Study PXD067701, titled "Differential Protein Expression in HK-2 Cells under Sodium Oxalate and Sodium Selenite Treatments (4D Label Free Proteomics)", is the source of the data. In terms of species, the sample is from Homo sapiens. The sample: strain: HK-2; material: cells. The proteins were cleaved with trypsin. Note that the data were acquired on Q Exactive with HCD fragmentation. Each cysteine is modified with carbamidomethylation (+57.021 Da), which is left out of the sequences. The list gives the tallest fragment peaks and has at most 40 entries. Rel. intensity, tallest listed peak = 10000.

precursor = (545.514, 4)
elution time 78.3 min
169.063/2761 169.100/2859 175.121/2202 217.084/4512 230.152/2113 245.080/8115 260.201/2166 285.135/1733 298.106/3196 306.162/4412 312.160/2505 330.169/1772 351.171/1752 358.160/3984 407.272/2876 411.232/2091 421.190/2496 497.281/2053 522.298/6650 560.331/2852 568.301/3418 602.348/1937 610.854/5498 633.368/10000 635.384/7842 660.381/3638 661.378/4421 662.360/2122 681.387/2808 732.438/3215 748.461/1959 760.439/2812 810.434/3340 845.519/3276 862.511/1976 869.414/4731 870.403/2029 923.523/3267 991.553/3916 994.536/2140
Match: HFVLDECDKMLEQLDMR, fairly confident, 90%
PTMs: only the fixed ones | Molecular formula: C92H147N25O30S3 | Cleavages seen: 5 of 16 | Observed mass: 2178.027 Da | Order not shown by the fragments: H1-F2, V3-L4, D5-L14
Fragment matches: y1 175.121, b2 285.135, y2 306.162, y3 421.190, b4 497.281